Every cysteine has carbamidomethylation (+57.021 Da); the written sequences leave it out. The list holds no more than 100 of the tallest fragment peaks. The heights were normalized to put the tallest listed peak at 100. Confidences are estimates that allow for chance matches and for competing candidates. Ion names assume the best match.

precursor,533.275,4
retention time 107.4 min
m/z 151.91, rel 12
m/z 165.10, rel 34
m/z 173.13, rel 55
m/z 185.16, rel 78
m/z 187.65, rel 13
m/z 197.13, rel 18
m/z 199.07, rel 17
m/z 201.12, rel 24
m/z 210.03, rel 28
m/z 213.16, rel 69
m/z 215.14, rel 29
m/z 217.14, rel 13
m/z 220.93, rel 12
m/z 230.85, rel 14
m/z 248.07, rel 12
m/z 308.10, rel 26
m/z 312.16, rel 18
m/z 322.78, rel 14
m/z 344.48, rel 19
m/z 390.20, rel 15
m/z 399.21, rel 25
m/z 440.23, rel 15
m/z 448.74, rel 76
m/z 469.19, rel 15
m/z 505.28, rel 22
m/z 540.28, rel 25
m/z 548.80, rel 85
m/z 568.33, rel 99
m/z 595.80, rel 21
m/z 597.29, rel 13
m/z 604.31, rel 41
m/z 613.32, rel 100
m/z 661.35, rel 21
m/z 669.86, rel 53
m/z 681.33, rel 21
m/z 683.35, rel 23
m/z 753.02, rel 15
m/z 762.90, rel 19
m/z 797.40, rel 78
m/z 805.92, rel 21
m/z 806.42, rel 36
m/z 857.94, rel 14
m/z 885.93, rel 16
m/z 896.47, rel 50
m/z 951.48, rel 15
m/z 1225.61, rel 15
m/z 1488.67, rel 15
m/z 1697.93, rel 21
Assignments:
568.33  y(4)
683.35  y(5) +D
797.40  y(6) +N
399.21  y(6)^2
896.47  y(7) +V
448.74  y(7)^2
505.28  y(8)^2 +I
548.80  y(9)^2 +S
613.32  y(10)^2 +E
669.86  y(11)^2 +I
805.92  y(14)^2 +SGQ
885.93  y(15)^2 +C
213.16  b(2) +VL
390.20  y(6)-H2O^2
540.28  y(9)-NH3^2
604.31  y(10)-H2O^2
661.35  y(11)-NH3^2
185.16  a(2)
173.13  internal SI-CO
201.12  internal SI
248.07  internal CS
308.10  internal FC
806.42  y(14)^2 M+1
Candidate: VLFCSGQIESIVNDHRQK
Conf.: confident, 99%
Formula: C91H148N28O29S; Monoisotopic mass: 2129.0688 Da; Intensity explained: 71%; Backbone bonds with an ion: 11 of 17; Order taken from the database: V1-L2, S5-Q7, H15-K18

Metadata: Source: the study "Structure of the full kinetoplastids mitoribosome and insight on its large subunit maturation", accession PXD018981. Species listed for the study: Leishmania tarentolae and Trypanosoma cruzi cruzi. Proteolytic enzyme: trypsin. Spectrometer: Q Exactive.